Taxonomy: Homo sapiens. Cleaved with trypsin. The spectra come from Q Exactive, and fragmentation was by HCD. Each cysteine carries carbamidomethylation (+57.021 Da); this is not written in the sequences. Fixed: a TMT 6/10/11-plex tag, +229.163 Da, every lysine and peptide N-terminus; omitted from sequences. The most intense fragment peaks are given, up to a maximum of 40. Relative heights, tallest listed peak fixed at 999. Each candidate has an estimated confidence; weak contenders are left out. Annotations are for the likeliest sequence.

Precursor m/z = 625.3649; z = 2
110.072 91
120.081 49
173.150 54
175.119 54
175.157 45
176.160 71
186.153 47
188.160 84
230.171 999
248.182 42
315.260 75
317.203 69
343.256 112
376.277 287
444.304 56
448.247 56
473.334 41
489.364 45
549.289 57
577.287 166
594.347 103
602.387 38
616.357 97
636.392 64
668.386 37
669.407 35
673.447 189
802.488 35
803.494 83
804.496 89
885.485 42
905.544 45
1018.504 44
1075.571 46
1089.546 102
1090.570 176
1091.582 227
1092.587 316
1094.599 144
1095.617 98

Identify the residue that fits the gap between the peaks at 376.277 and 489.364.
With a residue mass of 113.084, leucine or isoleucine (L/I) matches the gap of 113.087.

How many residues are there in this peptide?
Number of residues: 7.

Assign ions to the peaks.
376.277 is y1, 489.364 is y2, 673.447 is y4, 802.488 is y5, 317.203 is b1, 448.247 is b2, 577.287 is b3, 549.289 is a3, 616.357 is prec-H2O^2+, 230.171 is whole tag

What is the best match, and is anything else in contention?
SMEPSLK, 98%

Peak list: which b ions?
b1, b2 and b3.

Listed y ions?
y1, y2, y4 and y5.

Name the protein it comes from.
Nck-associated protein 1-like (NCKAP1L, P55160), residues 50 to 56.